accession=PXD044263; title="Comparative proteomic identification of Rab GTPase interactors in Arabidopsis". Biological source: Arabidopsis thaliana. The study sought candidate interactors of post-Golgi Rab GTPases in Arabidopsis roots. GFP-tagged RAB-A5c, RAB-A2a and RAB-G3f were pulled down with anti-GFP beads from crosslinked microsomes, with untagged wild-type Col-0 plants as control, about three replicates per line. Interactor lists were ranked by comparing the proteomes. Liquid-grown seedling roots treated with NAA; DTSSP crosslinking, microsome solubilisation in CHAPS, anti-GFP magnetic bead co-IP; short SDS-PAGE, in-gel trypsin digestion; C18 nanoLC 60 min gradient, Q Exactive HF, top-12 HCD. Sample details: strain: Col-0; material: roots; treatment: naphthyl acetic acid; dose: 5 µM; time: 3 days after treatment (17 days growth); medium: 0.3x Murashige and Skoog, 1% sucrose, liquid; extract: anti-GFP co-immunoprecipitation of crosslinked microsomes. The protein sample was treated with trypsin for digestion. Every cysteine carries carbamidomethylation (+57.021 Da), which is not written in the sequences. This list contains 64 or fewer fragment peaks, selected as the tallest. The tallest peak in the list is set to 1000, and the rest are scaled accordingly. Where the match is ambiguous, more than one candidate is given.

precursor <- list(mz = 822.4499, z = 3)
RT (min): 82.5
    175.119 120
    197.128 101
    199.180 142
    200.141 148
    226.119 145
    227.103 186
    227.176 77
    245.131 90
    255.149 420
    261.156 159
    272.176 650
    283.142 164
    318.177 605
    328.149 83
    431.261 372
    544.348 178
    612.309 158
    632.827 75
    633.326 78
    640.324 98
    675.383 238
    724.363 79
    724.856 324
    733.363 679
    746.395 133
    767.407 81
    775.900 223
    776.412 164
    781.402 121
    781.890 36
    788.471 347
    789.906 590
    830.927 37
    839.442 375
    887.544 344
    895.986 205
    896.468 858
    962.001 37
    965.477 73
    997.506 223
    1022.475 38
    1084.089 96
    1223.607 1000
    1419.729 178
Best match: WLKELRDHADSNIVIMLIGNK, probability 90%
Mods: none; Formula: C110H181N31O31S; Mass error: +0.7 ppm; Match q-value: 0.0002; Observed mass: 2464.328 Da
Peak identities: y2 (261.16), y3 (318.18), y4 (431.26), y5 (544.35), y6 (675.38), y7 (788.47), y8 (887.54), b10++ (632.83), b12++ (733.36), b13++ (789.91), b14++ (839.44), b15++ (895.99), b12-H2O++ (724.36), b12-NH3++ (724.86), b14-NH3++ (830.93), a2 (272.18), internal LI-CO (199.18), internal LI (227.18), internal IM (245.13), b10++ isotope (633.33)